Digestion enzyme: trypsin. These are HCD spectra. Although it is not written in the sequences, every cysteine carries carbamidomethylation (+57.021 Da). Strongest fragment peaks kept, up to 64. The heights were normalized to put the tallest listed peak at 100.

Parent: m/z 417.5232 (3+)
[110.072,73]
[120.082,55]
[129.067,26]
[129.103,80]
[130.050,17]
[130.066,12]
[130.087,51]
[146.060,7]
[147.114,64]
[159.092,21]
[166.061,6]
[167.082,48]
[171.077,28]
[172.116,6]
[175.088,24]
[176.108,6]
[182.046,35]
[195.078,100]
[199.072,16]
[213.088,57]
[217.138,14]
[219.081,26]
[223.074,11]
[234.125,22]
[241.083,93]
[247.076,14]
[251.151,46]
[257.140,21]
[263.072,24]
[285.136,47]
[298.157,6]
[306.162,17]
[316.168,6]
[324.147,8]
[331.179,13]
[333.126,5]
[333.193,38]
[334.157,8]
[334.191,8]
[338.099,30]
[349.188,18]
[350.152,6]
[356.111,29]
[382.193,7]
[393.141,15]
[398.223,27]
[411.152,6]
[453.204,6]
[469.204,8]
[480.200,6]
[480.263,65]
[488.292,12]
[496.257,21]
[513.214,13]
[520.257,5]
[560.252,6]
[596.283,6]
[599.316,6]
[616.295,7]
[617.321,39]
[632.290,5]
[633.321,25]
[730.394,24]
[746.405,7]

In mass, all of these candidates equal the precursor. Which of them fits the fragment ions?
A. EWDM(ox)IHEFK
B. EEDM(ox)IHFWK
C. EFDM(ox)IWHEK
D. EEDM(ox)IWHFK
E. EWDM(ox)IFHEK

B, that is, EEDM(ox)IHFWK.

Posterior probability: 0.99
Peak identities: b2-H2O (241.083), y1-H2O (129.103), Imm-H (110.072), y3 (480.263), y1 (147.114), Imm-F (120.082), y1-NH3 (130.087), y4 (617.321), y2 (333.193), b3-H2O (356.111), internal-IHF (398.223), y5 (730.394), Imm-W (159.092), internal-DM(ox)IH (513.214), y2-NH3 (316.168)